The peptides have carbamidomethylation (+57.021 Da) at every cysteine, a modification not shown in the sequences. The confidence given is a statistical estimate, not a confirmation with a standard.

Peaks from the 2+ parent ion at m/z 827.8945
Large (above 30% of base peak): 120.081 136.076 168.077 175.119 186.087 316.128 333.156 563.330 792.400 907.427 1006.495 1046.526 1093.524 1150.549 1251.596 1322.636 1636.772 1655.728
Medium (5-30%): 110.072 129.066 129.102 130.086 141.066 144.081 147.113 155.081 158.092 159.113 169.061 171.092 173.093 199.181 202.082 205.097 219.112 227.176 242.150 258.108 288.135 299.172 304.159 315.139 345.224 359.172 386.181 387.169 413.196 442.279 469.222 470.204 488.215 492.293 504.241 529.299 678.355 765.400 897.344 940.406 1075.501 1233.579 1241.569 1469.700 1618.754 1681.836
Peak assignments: 1150.549 = y11, 120.081 = F immonium, 563.330 = y5, 1251.596 = y12, 175.119 = y1, 316.128 = b3-NH3, 333.156 = b3, 792.400 = y7, 907.427 = y8, 1322.636 = y13, 186.087 = b2, 1093.524 = y10, 168.077 = b2-H2O, 1006.495 = y9, 158.092 = a2, 345.224 = y3, 492.293 = y4, 386.181 = b4-H2O, 1469.700 = y14, 488.215 = b5-NH3, 387.169 = b4-NH3, 173.093 = int AT, 1233.579 = y12-H2O, 205.097 = int GF, 155.081 = int AT-H2O, 219.112 = int FA, 169.061 = b2-NH3, 678.355 = y6
Peptide candidates: {"QGFATGSVDNDAFAVR": "99%"}
Modifications: none | Matched intensity: 63% | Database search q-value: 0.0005 | Precursor neutral mass: 1653.774 Da | Peptide ends: one end was not made by the enzyme | Stretches of unproven order: Q1-G2, A14-V15

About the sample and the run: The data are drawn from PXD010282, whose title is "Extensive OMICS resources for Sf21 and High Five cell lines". Organisms in this study: Spodoptera frugiperda and Trichoplusia ni. Sample details: strain: Sf21; material: cells; extract: tryptic peptides, high pH reversed-phase prefractionated; method: MaxQuant Andromeda peak list, HCD FTMS. Proteins were subjected to digestion with trypsin. The peak lists were processed by MaxQuant, which moves fragments of known charge to their 1+ m/z.